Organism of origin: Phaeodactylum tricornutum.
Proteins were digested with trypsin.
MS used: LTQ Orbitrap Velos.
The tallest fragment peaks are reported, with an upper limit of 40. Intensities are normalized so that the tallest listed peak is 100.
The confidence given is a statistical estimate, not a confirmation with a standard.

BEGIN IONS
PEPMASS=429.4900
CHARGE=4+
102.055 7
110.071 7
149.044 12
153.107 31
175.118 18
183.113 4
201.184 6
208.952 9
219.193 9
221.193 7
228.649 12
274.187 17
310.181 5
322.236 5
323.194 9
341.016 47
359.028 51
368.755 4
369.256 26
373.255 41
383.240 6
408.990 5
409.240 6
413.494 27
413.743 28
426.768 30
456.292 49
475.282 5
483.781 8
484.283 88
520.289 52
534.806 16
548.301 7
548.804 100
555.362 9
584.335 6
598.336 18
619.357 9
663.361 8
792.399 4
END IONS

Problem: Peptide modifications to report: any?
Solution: Yes. Modification entry: an iTRAQ 8-plex tag on the N-terminus, an iTRAQ 8-plex tag on K1 and oxidation on M6.

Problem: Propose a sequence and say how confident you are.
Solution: [+304.2054]-K[+304.2054]DDEVM[+15.9949]VVR
Confidence in the match: good, 90%
Runners-up: nothing close

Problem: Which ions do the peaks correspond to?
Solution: 102.055 immonium E; 175.118 y1; 274.187 y2; 310.181 y5^2; 369.256 b1^2; 373.255 y3; 413.494 prec-CH4SO^4; 413.743 prec-CH4SO^4+i; 426.768 b2^2; 456.292 y4-CH4SO; 475.282 b3-H2O^2; 484.283 b3^2; 520.289 y4; 548.804 b4^2; 598.336 b5^2; 619.357 y5

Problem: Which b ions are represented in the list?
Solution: b1, b2, b3, b4 and b5.